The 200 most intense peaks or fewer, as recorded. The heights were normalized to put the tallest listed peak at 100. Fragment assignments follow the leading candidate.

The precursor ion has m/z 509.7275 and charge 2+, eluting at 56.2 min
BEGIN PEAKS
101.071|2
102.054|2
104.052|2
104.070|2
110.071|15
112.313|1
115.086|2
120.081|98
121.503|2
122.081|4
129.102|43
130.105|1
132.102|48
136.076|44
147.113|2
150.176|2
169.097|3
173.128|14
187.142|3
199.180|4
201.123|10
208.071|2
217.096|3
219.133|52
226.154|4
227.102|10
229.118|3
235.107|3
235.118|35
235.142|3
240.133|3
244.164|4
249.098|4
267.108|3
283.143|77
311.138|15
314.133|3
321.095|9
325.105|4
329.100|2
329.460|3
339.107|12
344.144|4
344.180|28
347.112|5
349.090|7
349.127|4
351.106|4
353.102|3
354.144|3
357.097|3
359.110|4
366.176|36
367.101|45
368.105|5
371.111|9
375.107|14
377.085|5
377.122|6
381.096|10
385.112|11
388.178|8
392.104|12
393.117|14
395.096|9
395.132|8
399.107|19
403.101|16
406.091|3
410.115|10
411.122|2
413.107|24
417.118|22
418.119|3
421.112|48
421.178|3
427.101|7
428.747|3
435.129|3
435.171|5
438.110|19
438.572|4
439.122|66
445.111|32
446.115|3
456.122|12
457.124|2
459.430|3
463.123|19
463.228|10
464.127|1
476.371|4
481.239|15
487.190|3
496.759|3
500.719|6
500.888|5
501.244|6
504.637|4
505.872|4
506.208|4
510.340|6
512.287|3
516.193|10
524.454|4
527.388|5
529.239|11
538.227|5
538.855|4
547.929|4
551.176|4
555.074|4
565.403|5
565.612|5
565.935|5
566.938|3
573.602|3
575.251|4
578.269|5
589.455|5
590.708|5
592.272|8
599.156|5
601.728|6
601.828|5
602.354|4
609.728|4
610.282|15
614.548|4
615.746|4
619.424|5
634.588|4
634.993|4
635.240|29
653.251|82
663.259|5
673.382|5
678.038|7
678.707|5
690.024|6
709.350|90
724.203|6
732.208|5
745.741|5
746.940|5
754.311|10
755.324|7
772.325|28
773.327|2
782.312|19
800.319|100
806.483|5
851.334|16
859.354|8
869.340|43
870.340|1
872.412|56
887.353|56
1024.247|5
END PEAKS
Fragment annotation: 102.054 [imm. E], 110.071 [imm. H], 120.081 [imm. F], 132.102 [y1], 201.123 [y2-H2O], 217.096 [b4-H2O 2+], 219.133 [y2], 235.118 [b2], 314.133 [internal PSE], 435.171 [b8-H2O 2+], 500.719 [prec-H2O 2+], 516.193 [internal PSESD], 538.227 [b5], 635.240 [b6-H2O], 653.251 [b6], 663.259 [internal PSESDF], 772.325 [a7], 773.327 [a7 isotope], 782.312 [b7-H2O], 800.319 [b7], 859.354 [a8], 869.340 [b8-H2O], 870.340 [b8-H2O isotope], 887.353 [b8]
Peptide: HPSESDFSL - 0.98
Modifications: none; Formula: C44H63N11O17; Error: +0.1 ppm; Explained intensity: 34%; Bonds covered: 5 of 8; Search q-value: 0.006; Observed mass: 1017.440 Da

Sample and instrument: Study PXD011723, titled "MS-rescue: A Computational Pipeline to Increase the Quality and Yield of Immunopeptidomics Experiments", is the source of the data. Sample from Homo sapiens. No digest: the peptides were measured without adding a protease. For these measurements the instrument was Orbitrap Fusion Lumos.